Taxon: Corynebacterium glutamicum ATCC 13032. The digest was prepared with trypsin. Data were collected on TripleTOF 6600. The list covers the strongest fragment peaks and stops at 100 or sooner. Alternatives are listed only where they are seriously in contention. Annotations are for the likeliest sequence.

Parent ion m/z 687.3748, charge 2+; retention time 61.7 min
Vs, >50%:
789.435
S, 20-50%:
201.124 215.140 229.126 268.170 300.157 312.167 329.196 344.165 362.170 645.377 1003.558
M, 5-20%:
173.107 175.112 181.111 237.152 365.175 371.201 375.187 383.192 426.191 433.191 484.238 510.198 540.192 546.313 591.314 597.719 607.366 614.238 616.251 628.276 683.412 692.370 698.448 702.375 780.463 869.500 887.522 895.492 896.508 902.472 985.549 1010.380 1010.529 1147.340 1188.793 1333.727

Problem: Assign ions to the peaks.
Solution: [(329.196, "y3 +PGR"), (591.314, "y5 +YV"), (692.370, "y6 +T"), (789.435, "y7 +P"), (1003.558, "y9 +TI"), (300.157, "b3 +ADL"), (312.167, "y3-NH3"), (985.549, "y9-H2O"), (362.170, "int PTY")]

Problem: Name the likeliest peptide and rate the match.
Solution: ADLATIPTYVPGR (confidence 99%)